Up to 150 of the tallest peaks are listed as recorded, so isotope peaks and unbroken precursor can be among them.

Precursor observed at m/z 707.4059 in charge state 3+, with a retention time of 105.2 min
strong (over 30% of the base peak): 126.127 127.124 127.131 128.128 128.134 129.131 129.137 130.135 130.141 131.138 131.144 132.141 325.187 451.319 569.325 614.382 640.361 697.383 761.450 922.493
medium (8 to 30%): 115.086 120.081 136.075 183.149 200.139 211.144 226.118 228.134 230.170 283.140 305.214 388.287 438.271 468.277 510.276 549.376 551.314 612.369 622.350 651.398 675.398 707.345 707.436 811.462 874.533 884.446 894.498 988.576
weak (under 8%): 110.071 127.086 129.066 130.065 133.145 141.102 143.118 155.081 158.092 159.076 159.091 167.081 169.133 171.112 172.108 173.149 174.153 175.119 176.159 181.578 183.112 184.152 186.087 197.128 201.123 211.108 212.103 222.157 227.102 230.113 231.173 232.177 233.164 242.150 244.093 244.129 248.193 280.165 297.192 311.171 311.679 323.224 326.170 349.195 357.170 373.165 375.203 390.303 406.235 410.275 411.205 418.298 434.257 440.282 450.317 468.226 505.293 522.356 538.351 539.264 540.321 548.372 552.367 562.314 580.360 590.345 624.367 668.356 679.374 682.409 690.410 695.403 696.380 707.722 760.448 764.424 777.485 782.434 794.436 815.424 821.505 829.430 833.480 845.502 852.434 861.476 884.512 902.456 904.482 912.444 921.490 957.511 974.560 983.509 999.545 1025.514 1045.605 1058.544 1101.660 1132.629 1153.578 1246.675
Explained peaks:
  451.319 y1
  614.382 y2
  761.450 y3
  874.533 y4
  988.576 y5
  1101.660 y6
  468.277 b1
  569.325 b2
  640.361 b3
  697.383 b4
  794.436 b5
  922.493 b6
  1132.629 b8
  1246.675 b9
  551.314 b2-H2O
  622.350 b3-H2O
  679.374 b4-H2O
  904.482 b6-H2O
  440.282 a1
  612.369 a3
  894.498 a6
  127.086 internal GP-CO
  129.066 internal AG
  155.081 internal GP
  183.149 internal PL-CO
  200.139 internal LN-CO
  211.144 internal PL
  212.103 internal TAG-H2O
  226.118 internal PQ
  228.134 internal LN
  230.113 internal TAG
  283.140 internal GPQ
  325.187 internal PLN
  375.203 internal NIF
  438.271 internal PLNI
  120.081 immonium F
  136.075 immonium Y
  305.214 whole tag
  126.127 tag reporter
  127.124 tag reporter
  127.131 tag reporter
  128.128 tag reporter
  128.134 tag reporter
  129.131 tag reporter
  129.137 tag reporter
  130.135 tag reporter
  130.141 tag reporter
  131.138 tag reporter
  131.144 tag reporter
  132.141 tag reporter
  133.145 tag reporter
  184.152 internal PL-CO iso1
Candidates, best first:
1) [+304.2071]-YTAGPQPLNIFYK[+304.2071]	almost certain
Formula: C89[13C]14H156N18[15N]4O25
Calculated monoisotopic mass: 2119.1963 Da
Matched intensity: 76%
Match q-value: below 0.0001
From protein: Acetyl-coenzyme A transporter 1 (Slc33a1, Q99J27)
Residues: 367-379
Neutral mass: 2119.196 Da
Order not shown by the fragments: none

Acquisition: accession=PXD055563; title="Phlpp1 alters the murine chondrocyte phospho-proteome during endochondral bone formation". The analysed material came from Mus musculus. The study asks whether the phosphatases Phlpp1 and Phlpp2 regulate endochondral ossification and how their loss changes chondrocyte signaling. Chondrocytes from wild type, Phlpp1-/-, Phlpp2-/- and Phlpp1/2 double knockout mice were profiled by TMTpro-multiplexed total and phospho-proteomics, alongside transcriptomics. Sample details: material: chondrocytes; extract: total protein (unenriched); fraction: 09. Protein cleavage by trypsin. The instrument was Orbitrap Fusion Lumos.